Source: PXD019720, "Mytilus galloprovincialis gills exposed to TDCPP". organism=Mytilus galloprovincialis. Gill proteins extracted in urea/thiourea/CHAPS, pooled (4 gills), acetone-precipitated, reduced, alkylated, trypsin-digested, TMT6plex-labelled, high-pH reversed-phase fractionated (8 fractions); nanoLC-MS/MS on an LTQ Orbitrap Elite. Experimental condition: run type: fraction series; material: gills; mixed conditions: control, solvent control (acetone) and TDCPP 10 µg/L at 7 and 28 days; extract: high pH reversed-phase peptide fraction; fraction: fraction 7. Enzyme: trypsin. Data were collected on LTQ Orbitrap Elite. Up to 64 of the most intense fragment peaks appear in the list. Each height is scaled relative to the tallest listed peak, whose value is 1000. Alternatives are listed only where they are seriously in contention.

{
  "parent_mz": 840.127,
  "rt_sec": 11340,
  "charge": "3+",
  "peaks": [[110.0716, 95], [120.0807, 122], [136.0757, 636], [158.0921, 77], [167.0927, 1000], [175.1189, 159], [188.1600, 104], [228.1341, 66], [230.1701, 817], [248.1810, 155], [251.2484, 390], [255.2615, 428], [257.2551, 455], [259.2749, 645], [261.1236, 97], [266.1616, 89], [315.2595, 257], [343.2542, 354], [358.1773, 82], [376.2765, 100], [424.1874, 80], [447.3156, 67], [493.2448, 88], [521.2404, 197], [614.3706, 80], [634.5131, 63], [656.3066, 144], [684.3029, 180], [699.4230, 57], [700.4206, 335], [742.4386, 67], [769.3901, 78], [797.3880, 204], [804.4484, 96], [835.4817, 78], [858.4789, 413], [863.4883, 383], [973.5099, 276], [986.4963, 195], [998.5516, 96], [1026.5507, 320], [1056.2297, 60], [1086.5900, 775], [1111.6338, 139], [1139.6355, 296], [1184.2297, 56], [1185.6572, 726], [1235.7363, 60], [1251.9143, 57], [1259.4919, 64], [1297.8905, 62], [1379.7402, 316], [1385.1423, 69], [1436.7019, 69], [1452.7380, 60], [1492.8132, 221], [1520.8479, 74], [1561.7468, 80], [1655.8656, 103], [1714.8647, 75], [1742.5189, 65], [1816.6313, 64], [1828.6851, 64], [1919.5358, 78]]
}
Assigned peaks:
y1	175.12
y7	858.48
y8	973.51
y9	1086.59
y10	1185.66
y11	1379.74
y12	1492.81
b1	343.25
b4	700.42
b5	863.49
b6	1026.55
b7	1139.64
y1-NH3	158.09
a1	315.26
a6	998.55
a7	1111.63
int(NL)	228.13
int(PY)	261.12
int(PPY)	358.18
int(PYY)	424.19
int(PPYY)	521.24
int(PPYYY)	684.30
int(PPYYYL)	797.39
immonium H	110.07
immonium Y	136.08
intact tag	230.17
Peptide: [+229.1629]-IPPYYYLH[+57.0215]VLDQNLNITR
Reliability: probable
Molecular formula: C115[13C]4H181N28[15N]O31
Calculated mass: 2517.3583 Da
Matched intensity: 57%
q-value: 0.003
Source protein: Major vault protein (MGAL_10B062589, A0A8B6C847)
Location: 15-32
Measured neutral mass: 2517.359 Da
Order not fixed by the main ion series: P2-Y4, Q12-T17